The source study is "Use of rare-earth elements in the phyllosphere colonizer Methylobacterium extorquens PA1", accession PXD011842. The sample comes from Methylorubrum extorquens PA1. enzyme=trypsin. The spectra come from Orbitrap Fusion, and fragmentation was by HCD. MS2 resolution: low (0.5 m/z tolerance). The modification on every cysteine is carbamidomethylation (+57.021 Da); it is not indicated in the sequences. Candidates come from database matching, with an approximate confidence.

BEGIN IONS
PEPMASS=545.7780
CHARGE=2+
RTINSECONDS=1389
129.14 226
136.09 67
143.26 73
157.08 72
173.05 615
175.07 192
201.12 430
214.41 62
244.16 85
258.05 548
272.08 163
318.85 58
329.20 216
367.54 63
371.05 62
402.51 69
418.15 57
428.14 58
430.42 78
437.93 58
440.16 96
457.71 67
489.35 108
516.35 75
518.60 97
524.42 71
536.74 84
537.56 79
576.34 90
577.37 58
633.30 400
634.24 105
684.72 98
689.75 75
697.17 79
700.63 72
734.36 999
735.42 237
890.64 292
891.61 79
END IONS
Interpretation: SLGVTGSAAGDR (99%)
Backbone bonds with an ion: 8 of 11 | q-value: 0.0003 | Neutral mass: 1089.541 Da
Ion assignments: y8 at 734.36, a2 at 173.05, b3 at 258.05, b2 at 201.12, y7 at 633.30, y10 at 890.64, y8+i at 735.42, a4 or y3-H2O at 329.20, y1 at 175.07, y2-H2O at 272.08, y5 at 489.35, y7+i at 634.24, b5-H2O at 440.16, y6 at 576.34, precursor-H2O(2+) at 536.74, y10+i at 891.61, a5 at 430.42, y1-H2O at 157.08, y4 at 418.15